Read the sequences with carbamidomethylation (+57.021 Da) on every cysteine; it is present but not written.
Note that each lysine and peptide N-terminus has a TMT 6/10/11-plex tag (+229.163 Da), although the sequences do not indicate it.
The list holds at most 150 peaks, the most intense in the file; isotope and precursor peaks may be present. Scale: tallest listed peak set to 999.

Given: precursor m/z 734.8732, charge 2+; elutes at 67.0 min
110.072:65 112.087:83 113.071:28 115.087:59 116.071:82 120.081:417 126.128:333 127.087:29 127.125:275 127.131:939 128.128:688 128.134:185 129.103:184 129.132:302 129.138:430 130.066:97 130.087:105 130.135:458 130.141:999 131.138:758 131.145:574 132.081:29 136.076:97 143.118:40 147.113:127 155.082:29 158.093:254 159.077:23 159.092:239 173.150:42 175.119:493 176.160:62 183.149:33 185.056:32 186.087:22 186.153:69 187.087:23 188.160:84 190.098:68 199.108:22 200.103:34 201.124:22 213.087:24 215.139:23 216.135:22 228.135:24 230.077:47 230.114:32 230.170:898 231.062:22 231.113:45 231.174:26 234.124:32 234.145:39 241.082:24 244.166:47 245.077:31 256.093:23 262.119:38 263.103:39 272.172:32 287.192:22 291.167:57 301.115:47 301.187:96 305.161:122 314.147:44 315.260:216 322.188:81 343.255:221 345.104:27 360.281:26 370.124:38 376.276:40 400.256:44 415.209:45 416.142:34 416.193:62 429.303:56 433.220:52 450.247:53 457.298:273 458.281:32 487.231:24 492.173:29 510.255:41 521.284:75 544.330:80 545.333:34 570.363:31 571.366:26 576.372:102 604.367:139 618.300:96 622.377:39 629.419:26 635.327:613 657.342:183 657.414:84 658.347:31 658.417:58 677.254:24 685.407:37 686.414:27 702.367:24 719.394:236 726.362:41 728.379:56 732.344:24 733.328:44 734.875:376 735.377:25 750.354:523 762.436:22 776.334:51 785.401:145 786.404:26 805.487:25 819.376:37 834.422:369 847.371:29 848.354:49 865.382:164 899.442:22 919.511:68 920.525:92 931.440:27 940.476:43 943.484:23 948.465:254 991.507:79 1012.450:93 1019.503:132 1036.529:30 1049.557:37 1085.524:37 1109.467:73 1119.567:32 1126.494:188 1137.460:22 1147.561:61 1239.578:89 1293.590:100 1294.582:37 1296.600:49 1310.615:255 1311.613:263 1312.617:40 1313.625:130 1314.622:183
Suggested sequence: LNFDDNAQFR
Estimated probability: 99%
Lower-ranked matches: none
Modified residues: only the fixed ones | Theoretical neutral mass: 1467.7309 Da | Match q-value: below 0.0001 | Order not fixed by the main ion series: none
Annotation:
112.087: R-NH3 immonium
120.081: F immonium
126.128: reporter
127.125: reporter
127.131: reporter
128.128: reporter
128.134: reporter
129.132: reporter
129.138: reporter
130.135: reporter
130.141: reporter
131.138: reporter
131.145: reporter
158.093: y(1)-NH3
175.119: y(1)
186.087: internal NA
200.103: internal AQ
230.077: internal DN
230.170: intact tag
231.062: internal DD
231.174: intact tag 13C
234.124: internal NF-CO
262.119: internal NF
263.103: internal FD
301.115: internal DNA
305.161: y(2)-NH3
314.147: internal NAQ
315.260: a(1)
322.188: y(2)
343.255: b(1)
345.104: internal DDN
416.142: internal DDNA
429.303: a(2)
433.220: y(3)-NH3
450.247: y(3)
457.298: b(2)
492.173: internal NFDD
521.284: y(4)
576.372: a(3)
604.367: b(3)
618.300: y(5)-NH3
635.327: y(5)
702.367: b(4)-NH3
719.394: b(4)
726.362: parent-NH3^2
732.344: y(6)-H2O
734.875: parent^2
735.377: parent^2 13C
750.354: y(6)
834.422: b(5)
847.371: y(7)-H2O
848.354: y(7)-NH3
865.382: y(7)
931.440: b(6)-NH3
948.465: b(6)
991.507: a(7)
1012.450: y(8)
1019.503: b(7)
1109.467: y(9)-NH3
1119.567: a(8)
1126.494: y(9)
1147.561: b(8)

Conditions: organism=Drosophila melanogaster. Sample conditions: extract: iPOND streptavidin pull-down of EdU-labelled nascent chromatin; multiplexed conditions: EdU pulse and thymidine chase replicates. Proteolysis: trypsin. Fragmentation | HCD.